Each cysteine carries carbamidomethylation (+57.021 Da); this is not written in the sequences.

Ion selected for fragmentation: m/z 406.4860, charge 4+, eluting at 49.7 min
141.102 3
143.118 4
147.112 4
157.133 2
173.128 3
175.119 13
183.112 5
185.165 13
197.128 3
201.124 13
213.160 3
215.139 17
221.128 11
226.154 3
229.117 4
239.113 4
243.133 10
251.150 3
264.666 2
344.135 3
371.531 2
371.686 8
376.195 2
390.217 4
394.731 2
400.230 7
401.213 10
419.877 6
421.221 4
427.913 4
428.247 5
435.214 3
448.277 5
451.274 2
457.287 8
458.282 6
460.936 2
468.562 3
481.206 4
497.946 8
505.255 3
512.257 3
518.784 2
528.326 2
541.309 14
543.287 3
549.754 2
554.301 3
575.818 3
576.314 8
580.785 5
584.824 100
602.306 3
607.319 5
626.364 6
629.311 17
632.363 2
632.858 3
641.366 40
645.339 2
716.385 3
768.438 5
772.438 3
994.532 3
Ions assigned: internal IS-CO (173.128) | y1 (175.119) | internal IS-H2O (183.112) | internal VI-CO (185.165) | internal IS (201.124) | internal VI (213.160) | a2 (215.139) | internal PK (226.154) | internal EV (229.117) | b2 (243.133) | y10^3 (390.217) | y3 (401.213) | y11^3 (427.913) | y11^3 13C (428.247) | y7^2 (448.277) | y12^3 (460.936) | y9^2 (541.309) | y10-H2O^2 (575.818) | y10-NH3^2 (576.314) | y10^2 (584.824) | y5 (626.364) | y11-H2O^2 (632.363) | y11-NH3^2 (632.858) | y11^2 (641.366)
Matches: {"LEVISGERLPKPER": "99%"}
Molecular formula: C71H123N21O22
Calculated monoisotopic mass: 1621.9152 Da
Observed mass: 1621.915 Da

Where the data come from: The sample derives from Homo sapiens. Sample conditions: strain: NB4; material: cells; medium: RPMI-1640; method: label-free nanoLC-MS/MS, Q Exactive, Top10 HCD. Fragmentation was done with HCD.